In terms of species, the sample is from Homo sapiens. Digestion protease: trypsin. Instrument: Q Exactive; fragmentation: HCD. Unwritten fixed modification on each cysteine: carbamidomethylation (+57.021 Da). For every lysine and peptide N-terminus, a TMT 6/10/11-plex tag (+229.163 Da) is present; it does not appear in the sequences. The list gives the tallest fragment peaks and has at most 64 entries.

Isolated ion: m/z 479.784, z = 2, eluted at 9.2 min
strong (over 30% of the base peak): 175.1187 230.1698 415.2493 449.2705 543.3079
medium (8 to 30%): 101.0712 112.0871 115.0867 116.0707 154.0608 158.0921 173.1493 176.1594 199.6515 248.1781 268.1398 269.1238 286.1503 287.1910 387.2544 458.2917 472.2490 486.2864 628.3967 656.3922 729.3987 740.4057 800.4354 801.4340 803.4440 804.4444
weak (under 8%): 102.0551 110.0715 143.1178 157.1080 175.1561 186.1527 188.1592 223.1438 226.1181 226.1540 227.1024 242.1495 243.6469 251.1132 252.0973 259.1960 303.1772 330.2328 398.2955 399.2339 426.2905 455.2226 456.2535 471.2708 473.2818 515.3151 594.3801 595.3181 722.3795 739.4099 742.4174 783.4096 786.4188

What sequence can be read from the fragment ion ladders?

In neutral form, the 2+ precursor at m/z 479.784 has a mass of 957.553 Da.

y series read C-terminus first; origin at water plus a proton (19.018):
y1 175.1187: +156.1009 = R
y2 303.1772: +128.0585 = Q
y4 473.2818: +170.1046 = a gap that could be A + V, or G + L/I
MH+ exceeds the last y ion by 485.28, corresponding to a mass that would fit Q + Q, after taking off the terminal +229.16

b-ion ladder, read starting at the N-terminus, from a single proton (1.007):
b1 287.1910: +286.1837 = G with the terminal +229.16
b2 415.2493: +128.0583 = Q
b3 486.2864: +71.0371 = A
b4 543.3079: +57.0215 = G
b5 656.3922: +113.0843 = L/I
Subtracting water and the last b ion from MH+: 284.16 = a gap that could be Q + R

Match: GQAGLQR, calculated mass 957.556 Da. Telling L from I takes more than these masses.

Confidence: secure
Peak identities:
- imm Q, 101.07
- imm R-NH3, 112.09
- y1-H2O, 157.11
- y1-NH3, 158.09
- y1, 175.12
- cleaved tag, 230.17
- int LQ, 242.15
- a1, 259.20
- y2-NH3, 286.15
- b1, 287.19
- y2, 303.18
- a2, 387.25
- y3-NH3, 399.23
- b2, 415.25
- y4-NH3, 456.25
- a3, 458.29
- precursor-NH3++, 471.27
- y4, 473.28
- b3, 486.29
- a4, 515.32
- b4, 543.31
- a5, 628.40
- b5, 656.39